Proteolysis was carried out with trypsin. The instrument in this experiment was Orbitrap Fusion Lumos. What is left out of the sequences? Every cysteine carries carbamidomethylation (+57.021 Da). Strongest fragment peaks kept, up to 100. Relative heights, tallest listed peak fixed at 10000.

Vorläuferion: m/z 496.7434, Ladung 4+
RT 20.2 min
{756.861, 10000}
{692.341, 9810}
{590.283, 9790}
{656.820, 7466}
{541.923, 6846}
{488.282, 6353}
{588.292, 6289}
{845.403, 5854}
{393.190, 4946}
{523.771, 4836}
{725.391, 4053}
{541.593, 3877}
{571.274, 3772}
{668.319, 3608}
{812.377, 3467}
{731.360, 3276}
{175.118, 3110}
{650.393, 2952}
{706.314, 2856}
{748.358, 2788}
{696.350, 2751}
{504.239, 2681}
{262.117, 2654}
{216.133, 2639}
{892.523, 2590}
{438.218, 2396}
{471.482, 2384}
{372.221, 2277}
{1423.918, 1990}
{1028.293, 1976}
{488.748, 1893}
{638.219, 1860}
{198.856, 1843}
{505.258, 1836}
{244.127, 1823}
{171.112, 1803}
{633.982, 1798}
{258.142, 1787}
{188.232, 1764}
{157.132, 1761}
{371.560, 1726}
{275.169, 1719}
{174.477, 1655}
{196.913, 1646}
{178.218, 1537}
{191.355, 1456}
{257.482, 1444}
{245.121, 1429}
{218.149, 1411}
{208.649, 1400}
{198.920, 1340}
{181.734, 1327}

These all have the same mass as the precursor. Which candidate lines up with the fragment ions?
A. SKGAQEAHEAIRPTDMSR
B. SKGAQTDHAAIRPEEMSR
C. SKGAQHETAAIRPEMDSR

A (SKGAQEAHEAIRPTDMSR). Count of matched b and y ions: 12 for A, 6 for B and 5 for C.

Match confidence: 99%
Ion assignments: 175.118: y1; 216.133: b2; 245.121: y2-NH3; 393.190: y3; 438.218: y11^3; 523.771: y9^2; 571.274: y15^3; 588.292: y10^2; 590.283: y16^3; 656.820: y11^2; 692.341: y12^2; 706.314: y6; 756.861: y13^2; 812.377: y14-NH3^2